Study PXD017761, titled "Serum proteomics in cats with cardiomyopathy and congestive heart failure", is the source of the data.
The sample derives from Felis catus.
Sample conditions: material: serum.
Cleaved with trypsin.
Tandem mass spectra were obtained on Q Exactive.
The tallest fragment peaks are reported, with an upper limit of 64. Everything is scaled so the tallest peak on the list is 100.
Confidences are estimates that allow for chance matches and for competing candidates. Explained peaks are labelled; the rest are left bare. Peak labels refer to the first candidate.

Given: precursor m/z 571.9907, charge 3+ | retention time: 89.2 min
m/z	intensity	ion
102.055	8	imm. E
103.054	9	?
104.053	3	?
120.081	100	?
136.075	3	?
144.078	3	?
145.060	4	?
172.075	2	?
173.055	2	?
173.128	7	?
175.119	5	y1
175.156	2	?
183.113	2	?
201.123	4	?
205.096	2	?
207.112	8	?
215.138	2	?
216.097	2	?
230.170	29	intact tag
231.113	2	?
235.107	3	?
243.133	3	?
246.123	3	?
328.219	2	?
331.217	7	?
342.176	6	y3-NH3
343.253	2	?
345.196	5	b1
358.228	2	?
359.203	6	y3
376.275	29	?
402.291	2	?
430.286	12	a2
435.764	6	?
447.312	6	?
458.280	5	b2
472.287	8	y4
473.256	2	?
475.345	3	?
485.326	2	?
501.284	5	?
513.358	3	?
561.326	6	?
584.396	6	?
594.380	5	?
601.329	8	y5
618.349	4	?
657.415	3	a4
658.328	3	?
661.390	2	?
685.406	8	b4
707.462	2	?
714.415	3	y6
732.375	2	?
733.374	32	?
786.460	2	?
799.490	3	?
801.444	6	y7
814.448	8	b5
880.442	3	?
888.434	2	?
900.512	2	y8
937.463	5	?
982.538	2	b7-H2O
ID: [+229.1629]-DLNLEVSIELPSR
Estimated confidence: 99%
Share of listed intensity explained: 28% | Protein match: Complement C3 (C3, A0ABI8ASK7) | Organism: Felis catus | Measured neutral mass: 1712.950 Da